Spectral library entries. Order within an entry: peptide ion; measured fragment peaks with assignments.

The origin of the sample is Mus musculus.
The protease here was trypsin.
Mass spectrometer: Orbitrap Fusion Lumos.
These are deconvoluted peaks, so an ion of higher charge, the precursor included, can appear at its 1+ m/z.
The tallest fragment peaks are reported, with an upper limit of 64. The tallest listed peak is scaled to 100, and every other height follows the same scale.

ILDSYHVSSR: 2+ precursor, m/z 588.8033
110.072 2 imm(H)
129.094 1
129.102 12
130.086 2
136.075 4 imm(Y)
143.118 1
147.113 11
160.043 2
175.119 5 y1
178.053 5
178.288 3
187.144 16
199.180 8 a2
200.139 1
206.088 1
210.025 3
215.139 26
223.108 1
226.155 12
227.175 3 b2
229.099 1
230.078 1
244.166 100
260.197 1
265.961 2
267.956 1
293.159 3 y5^2
328.223 1
329.228 1
346.181 2
349.184 3 y3
357.193 2
375.207 32
411.977 2
418.211 2 y7^2
433.745 1
443.231 1
448.253 6 y4
475.722 3 y8^2
489.257 3
503.192 2 internal DSYH
532.264 6 y9^2
579.801 1 prec-18^2
585.314 8 y5
662.333 4
748.378 3 y6
790.397 3
793.421 2
835.410 9 y7
880.457 3
932.442 1
950.438 20 y8
977.507 8
1063.522 4 y9
1090.568 1
Confidence: 99%

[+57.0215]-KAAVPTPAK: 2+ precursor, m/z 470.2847
110.071 3
129.102 13 y1-18
130.086 4 y1-17
136.076 2
141.102 17
147.077 6
147.113 10 y1
155.118 2
159.113 4
160.043 2
169.097 3
171.113 2
175.119 5
176.020 2
178.054 14
186.124 9 b1
195.113 2
199.108 4
199.181 12
201.124 2 y2-17
217.138 2
218.150 3 y2
225.098 2
227.103 7
227.176 5
228.172 2
240.135 3 b2-17
244.130 100
245.114 3
249.133 4
254.150 3 b5-17^2
258.146 2
260.042 2
276.156 3
292.649 4
297.194 2 y3-18
311.172 2 b3-17
315.204 24 y3
324.157 3
342.167 14
358.170 4
360.200 6
367.198 2 internal PTPA
372.226 4
373.209 22
414.712 3
426.238 2
427.266 4 b4
452.253 3
456.290 2
495.294 6 y5-18
497.259 5
513.305 15 y5
584.292 13
607.355 3 b6-18
612.371 2 y6
625.369 4 b6
683.410 8 y7
698.311 2
715.332 26
753.315 4
754.447 12 y8
828.415 5
877.519 3
Confidence: 85%

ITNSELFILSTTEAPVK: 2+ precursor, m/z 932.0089
152.878 18
159.092 30
167.082 19
215.138 21 b2
250.519 23
304.891 25
317.808 19
331.129 23
343.234 65 y3
414.267 30 y4
745.416 36 y7
832.440 49 y8
923.288 24
945.527 100 y9
1058.603 38 y10
1205.665 65 y11
1318.767 29 y12
1319.750 39
1338.679 26
Confidence: 99%

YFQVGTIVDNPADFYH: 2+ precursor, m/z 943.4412
156.076 47 y1
159.092 9
168.069 8
175.119 9
183.112 13
193.097 13
200.139 14 internal QV-28
208.738 9
228.098 15
228.134 14 internal QV
248.069 12
276.135 29 internal FQ
283.144 68 a2
284.124 21 internal PAD
306.156 10
311.139 47 b2
319.142 20 y2
351.168 17
385.183 12
431.187 13
439.198 72 b3
466.205 23 y3
484.255 12
510.265 11
581.234 25 y4
594.256 18 internal PADFY
749.332 100 y6
863.374 49 y7
864.897 11
922.422 13
978.400 28 y8
1077.462 58 y9
1122.502 14
1167.569 13
1190.541 23 y10
1291.598 19 y11
1330.598 18 y12-18
1348.615 99 y12
1424.708 14
1430.660 12 y13-17
1447.668 43 y13
Confidence: 99%

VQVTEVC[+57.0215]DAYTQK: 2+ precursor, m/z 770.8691
147.112 5 y1
178.053 17
178.262 5
183.113 7 internal VT-18
194.081 4
200.139 13 a2
201.124 6 internal VT
205.097 3
210.025 5
211.108 28 b2-17
220.926 5
226.155 43
228.134 100 b2
230.114 4 internal TQ
231.098 5 internal TE
254.150 21
258.144 4 y2-17
265.961 8
275.172 8 y2
293.160 5
312.156 11 internal VTE-18
321.180 4
327.203 14 b3
329.183 4 internal QVT
330.166 7 internal VTE
347.104 7 internal C[+57.0215]DA
347.948 14
376.220 23 y3
410.242 5 b4-18
428.253 4 b4
440.218 4
441.199 4
510.170 4
521.274 5 y4-18
539.284 20 y4
557.296 4 b5
593.200 5
609.237 4
610.323 19 y5
658.255 5
676.265 5
712.330 5 y12-18^2
725.353 13 y6
748.383 7
775.325 4
821.316 4
839.326 4
847.443 5
885.376 45 y7
922.353 4
973.535 4
984.444 43 y8
1061.587 3
1095.472 4 y9-18
1113.485 28 y9
1158.634 70
1160.653 4
1196.527 9 y10-18
1214.533 76 y10
1286.730 35
1295.588 8 y11-18
1313.603 77 y11
1424.625 4 y12-17
1539.859 22
Confidence: 99%

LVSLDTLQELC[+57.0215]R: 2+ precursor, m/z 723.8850
130.065 6
132.081 3
133.061 8
136.076 8
159.092 28
169.097 2 internal VS-18
171.150 3
172.072 3
173.129 13 internal SL-28
175.119 6 y1
178.286 3
181.098 2
183.113 3 internal SL-18
185.165 38 a2
187.108 3 internal VS
187.144 5 internal TL-28
200.139 3
201.124 5 internal SL
202.083 2
213.160 18 b2
215.140 3 internal TL
216.099 2
228.135 2
229.119 2 internal LD
233.129 14
258.161 5
261.124 8
273.120 4
282.182 10 b3-18
286.154 3
292.130 5
300.193 9 b3
312.156 2
316.152 4 internal SLD
335.151 6 y2
389.184 18
399.189 4
417.199 3 internal SLDT
448.236 6 y3
488.250 4
512.273 3
530.278 2
577.278 12 y4
687.322 3 y5-18
688.311 3 y5-17
705.336 27 y5
774.428 2
818.420 19 y6
875.428 2
902.457 3
919.466 37 y7
944.519 3
962.538 2
1016.490 5 y8-18
1017.474 4 y8-17
1034.494 56 y8
1129.556 3
1132.531 2
1147.577 19 y9
1148.565 2
1216.596 9 y10-18
1234.610 100 y10
1333.679 5 y11
1905.015 5
Confidence: 99%